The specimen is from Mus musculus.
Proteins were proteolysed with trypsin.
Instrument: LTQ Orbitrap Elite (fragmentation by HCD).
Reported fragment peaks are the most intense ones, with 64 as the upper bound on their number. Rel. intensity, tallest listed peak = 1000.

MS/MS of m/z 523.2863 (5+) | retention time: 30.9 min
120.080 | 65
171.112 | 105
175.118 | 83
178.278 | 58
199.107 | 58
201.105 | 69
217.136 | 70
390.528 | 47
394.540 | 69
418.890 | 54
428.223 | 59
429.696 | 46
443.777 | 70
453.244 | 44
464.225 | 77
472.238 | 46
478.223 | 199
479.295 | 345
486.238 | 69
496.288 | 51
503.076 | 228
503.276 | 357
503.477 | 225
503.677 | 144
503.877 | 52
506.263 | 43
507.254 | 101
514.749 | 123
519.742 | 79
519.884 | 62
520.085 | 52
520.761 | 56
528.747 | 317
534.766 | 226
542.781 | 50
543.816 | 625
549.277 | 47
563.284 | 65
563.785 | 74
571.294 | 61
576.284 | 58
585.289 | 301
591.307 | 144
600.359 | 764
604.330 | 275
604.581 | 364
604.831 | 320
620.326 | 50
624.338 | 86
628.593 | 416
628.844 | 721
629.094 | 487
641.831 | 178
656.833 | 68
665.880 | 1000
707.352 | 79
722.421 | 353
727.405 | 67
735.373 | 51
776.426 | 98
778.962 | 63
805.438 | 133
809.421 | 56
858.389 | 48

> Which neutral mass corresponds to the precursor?
With 1.00728 as the proton mass, (m/z − 1.00728) × 5 = 2611.395 Da.

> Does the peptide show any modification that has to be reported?
No, nothing to report.

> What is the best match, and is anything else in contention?
TPSFNDRTHLLMLEATIREVLR [near certain]

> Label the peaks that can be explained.
175.118 (y1), 443.777 (y7^2), 479.295 (y8^2), 543.816 (y9^2), 600.359 (y10^2), 665.880 (y11^2), 722.421 (y12^2), 778.962 (y13^2), 727.405 (y18^3), 776.426 (y19^3), 805.438 (y20^3), 503.076 (y21^5), 199.107 (b2), 528.747 (b9^2), 585.289 (b10^2), 390.528 (b10^3), 641.831 (b11^2), 428.223 (b11^3), 707.352 (b12^2), 519.742 (b9-H2O^2), 171.112 (a2), 519.884 (p-NH3^5), 120.080 (imm F), 503.276 (y21^5 isotope), 503.477 (y21^5 2nd isotope), 503.677 (y21^5 3rd isotope), 520.085 (p-NH3^5 isotope)